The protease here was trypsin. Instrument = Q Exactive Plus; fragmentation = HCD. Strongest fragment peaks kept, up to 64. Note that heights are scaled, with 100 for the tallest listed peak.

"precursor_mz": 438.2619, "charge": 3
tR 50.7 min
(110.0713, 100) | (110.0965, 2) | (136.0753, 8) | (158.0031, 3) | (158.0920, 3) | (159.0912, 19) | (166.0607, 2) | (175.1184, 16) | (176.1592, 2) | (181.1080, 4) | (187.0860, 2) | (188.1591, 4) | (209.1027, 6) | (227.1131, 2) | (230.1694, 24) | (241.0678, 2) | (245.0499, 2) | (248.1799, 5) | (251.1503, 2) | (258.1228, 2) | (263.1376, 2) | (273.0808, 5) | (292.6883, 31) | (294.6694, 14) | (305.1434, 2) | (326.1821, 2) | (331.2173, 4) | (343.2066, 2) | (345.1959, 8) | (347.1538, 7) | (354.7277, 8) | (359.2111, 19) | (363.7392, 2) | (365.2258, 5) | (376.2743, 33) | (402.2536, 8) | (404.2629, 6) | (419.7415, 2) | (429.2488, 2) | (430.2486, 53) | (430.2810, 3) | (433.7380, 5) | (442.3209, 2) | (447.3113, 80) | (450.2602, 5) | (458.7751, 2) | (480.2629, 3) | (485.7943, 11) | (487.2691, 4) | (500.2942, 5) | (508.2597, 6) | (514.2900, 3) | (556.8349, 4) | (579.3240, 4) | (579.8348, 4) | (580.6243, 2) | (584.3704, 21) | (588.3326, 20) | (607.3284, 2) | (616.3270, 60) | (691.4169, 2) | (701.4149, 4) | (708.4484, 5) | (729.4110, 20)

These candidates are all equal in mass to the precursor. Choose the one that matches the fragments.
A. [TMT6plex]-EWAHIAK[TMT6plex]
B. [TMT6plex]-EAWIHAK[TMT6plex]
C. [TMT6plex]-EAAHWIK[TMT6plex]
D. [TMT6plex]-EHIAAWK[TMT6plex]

B

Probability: 99%
Fragment matches:
* 110.07 = H immonium
* 159.09 = W immonium
* 181.11 = internal-HA-CO
* 209.10 = internal-HA
* 230.17 = intact tag
* 251.15 = internal-IH
* 258.12 = internal-AW
* 292.69 = y3^2+
* 331.22 = a1
* 359.21 = b1
* 376.27 = y1
* 402.25 = a2
* 430.25 = b2
* 430.28 = y2-NH3
* 433.74 = b5^2+
* 447.31 = y2
* 584.37 = y3
* 588.33 = a3
* 616.33 = b3
* 701.41 = a4
* 729.41 = b4